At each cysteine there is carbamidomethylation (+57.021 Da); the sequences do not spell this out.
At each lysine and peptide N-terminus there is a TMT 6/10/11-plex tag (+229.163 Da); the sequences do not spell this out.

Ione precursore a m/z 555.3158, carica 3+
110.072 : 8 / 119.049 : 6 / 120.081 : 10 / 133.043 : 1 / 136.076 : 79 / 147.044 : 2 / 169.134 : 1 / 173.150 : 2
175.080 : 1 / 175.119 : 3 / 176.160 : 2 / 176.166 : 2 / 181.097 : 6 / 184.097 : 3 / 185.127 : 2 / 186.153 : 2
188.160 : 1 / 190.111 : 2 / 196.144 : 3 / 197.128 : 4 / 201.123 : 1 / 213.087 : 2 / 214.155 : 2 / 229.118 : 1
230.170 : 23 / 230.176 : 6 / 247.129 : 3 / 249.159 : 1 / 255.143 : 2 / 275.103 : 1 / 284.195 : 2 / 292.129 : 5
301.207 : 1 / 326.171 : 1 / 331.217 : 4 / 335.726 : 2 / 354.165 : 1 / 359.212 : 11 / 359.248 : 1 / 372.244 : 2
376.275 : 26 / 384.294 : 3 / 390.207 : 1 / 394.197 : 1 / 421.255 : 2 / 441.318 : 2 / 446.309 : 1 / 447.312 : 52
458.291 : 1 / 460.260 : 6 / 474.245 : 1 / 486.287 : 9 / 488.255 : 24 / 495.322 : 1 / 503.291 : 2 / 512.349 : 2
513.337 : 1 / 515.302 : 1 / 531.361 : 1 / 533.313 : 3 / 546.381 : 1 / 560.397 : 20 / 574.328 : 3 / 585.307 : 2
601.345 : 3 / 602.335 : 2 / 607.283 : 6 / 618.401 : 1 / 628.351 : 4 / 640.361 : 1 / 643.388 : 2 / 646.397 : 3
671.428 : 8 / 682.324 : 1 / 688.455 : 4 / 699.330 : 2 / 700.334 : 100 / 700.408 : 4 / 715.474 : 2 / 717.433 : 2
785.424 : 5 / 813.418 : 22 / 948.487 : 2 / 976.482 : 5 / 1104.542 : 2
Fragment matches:
136.076,immonium Y
185.127,int. IA
201.123,int. DI-CO
213.087,int. PD
229.118,int. DI
230.170,whole tag
292.129,int. YQ
326.171,int. PDI
331.217,a1
359.212,b1
359.248,y1-NH3
376.275,y1
447.312,y2
460.260,a2
488.255,b2
560.397,y3
585.307,b3
671.428,y4-NH3
682.324,b4-H2O
688.455,y4
700.334,b4
785.424,a5
813.418,b5
948.487,a6
976.482,b6
1104.542,b7
Peptide: EEPDIYQIAK, very strong
Modifications: only the fixed ones; Elemental formula: C70[13C]8H124N14[15N]2O23; Monoisotopic mass: 1662.9234 Da; Precursor mass error: +1.3 ppm; Intensity explained: 73%; Taxon: Homo sapiens

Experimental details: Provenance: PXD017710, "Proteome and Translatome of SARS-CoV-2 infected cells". Species of origin: Homo sapiens. The digestion used trypsin. These are HCD spectra acquired on Q Exactive HF.